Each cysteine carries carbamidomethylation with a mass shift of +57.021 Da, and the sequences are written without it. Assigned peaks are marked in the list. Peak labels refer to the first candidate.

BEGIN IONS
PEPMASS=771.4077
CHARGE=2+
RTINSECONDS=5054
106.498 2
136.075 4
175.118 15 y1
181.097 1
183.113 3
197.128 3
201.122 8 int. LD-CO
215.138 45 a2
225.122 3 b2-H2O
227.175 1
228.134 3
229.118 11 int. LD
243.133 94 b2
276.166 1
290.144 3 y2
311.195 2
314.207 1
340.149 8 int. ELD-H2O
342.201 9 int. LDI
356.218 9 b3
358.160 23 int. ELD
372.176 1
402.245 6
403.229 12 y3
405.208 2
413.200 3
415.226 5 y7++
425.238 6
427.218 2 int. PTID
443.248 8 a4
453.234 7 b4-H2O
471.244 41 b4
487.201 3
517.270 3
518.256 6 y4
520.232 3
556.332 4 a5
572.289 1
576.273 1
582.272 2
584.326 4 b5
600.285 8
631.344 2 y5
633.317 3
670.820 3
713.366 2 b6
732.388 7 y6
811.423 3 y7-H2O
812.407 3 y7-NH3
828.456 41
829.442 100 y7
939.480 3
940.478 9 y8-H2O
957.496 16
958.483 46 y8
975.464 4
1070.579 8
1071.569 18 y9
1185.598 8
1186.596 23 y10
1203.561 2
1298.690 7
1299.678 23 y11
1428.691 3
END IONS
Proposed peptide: IELDIEPTIDLN[Deamidated]R, near certain
Monoisotopic mass: 1540.7985 Da | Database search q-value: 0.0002 | Order taken from the database: I1-E2

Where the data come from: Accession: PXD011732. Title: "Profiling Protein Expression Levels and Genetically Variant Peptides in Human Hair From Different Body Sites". Sample origin: Homo sapiens. Cleavage enzyme: trypsin. The instrument in this experiment was Q Exactive; ions were fragmented by HCD.